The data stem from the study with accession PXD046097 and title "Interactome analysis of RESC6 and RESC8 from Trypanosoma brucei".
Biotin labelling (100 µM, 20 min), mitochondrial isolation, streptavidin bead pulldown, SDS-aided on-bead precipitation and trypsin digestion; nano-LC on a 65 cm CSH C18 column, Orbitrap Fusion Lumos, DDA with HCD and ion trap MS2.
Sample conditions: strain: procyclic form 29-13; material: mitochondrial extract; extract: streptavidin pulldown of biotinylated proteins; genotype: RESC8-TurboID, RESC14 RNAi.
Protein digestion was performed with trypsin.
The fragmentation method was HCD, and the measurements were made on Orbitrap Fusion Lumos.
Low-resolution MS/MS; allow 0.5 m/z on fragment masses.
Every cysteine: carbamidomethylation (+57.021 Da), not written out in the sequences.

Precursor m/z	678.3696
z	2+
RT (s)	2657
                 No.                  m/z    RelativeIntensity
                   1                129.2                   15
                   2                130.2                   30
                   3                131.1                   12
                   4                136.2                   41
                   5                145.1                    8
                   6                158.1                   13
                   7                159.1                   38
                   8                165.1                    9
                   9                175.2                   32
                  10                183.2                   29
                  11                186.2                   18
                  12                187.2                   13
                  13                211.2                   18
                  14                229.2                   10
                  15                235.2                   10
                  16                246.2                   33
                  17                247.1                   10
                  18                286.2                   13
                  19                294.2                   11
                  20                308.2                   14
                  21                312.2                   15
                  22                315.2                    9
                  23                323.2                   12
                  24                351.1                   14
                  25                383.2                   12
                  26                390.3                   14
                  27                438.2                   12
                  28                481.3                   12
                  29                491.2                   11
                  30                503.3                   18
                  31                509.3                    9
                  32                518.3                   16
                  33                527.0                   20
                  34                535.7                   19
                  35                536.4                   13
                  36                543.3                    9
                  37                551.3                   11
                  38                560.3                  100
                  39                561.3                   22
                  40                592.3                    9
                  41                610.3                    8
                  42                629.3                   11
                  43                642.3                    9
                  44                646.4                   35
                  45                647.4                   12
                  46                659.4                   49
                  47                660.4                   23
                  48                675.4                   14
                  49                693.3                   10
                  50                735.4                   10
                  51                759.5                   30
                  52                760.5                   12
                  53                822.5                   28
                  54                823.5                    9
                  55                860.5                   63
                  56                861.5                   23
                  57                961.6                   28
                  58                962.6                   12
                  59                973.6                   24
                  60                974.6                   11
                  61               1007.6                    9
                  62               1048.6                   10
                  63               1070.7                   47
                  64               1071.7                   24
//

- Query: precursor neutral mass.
  1354.725 Da, where the mass equals 2 times (m/z − 1.00728).

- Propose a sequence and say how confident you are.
  GDLPLTIQQGASR (confidence 98%)

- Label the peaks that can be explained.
  - 175.2: y_1 +R
- 390.3: y_4 +GAS
- 518.3: y_5 +Q
- 646.4: y_6 +Q
- 759.5: y_7 +I
- 860.5: y_8 +T
- 973.6: y_9 +L
- 1070.7: y_10 +P
- 286.2: b_3 +GDL
- 383.2: b_4 +P
- 158.1: y_1-NH3
- 145.1: a_2
- 647.4: y_6 iso1
- 760.5: y_7 iso1
- 861.5: y_8 iso1
- 974.6: y_9 iso1
- 1071.7: y_10 iso1

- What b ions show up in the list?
  b3 and b4.

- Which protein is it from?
  Uncharacterized protein (Tb09.211.1470, Q38E08), residues 136 to 148.

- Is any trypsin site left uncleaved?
  No missed cleavages.

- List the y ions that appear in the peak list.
  y1, y4, y5, y6, y7, y8, y9 and y10.